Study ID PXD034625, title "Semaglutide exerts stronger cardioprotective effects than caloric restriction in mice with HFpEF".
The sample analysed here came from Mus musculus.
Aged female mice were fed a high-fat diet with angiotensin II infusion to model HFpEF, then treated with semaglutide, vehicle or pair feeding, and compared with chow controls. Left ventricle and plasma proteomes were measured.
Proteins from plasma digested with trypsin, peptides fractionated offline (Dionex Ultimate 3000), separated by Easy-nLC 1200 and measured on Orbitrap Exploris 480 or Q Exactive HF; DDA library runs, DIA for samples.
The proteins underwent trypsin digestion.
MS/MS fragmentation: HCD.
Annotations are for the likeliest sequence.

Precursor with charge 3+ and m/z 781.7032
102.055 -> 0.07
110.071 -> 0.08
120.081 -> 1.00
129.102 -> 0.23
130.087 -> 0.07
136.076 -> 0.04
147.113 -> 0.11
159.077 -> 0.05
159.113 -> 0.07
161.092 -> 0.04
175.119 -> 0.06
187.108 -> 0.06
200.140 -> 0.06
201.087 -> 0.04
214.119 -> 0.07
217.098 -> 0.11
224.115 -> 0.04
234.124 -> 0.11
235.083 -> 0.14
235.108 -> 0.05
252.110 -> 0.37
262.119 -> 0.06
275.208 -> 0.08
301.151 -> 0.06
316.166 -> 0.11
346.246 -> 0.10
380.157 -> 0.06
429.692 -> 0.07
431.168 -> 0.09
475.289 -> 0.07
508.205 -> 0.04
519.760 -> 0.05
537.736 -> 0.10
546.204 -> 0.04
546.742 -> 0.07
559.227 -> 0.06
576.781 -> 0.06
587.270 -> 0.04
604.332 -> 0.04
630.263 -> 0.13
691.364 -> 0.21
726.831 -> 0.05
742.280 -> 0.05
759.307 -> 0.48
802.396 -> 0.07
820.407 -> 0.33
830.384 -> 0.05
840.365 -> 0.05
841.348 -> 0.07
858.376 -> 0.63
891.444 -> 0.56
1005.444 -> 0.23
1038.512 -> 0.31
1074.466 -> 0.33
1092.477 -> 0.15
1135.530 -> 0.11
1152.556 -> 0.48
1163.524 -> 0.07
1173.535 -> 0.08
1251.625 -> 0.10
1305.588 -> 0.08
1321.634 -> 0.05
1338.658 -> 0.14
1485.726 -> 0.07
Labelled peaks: none made
Peptide: unassigned